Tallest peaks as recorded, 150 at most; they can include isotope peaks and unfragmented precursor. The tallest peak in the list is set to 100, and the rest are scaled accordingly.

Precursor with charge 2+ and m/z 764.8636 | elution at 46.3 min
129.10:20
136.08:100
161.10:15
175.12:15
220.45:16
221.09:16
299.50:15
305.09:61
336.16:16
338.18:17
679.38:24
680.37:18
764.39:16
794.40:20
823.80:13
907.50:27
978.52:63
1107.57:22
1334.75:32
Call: YGNSEALDELVYR
Assignment confidence: fairly confident
Modified residues: none; Mass error: -5.2 ppm; Intensity explained: 58%; Bond coverage: 8 of 12; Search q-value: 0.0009
Annotation:
immonium Y: 136.08
y1: 175.12
b2: 221.09
y2: 338.18
y5: 679.38
y6: 794.40
y7: 907.50
y8: 978.52
y9: 1107.57

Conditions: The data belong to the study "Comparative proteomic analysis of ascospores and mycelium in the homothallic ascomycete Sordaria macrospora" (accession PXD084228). Sample origin: Sordaria macrospora. The protease here was trypsin. For these measurements the instrument was Q Exactive HF and fragmentation was done by HCD.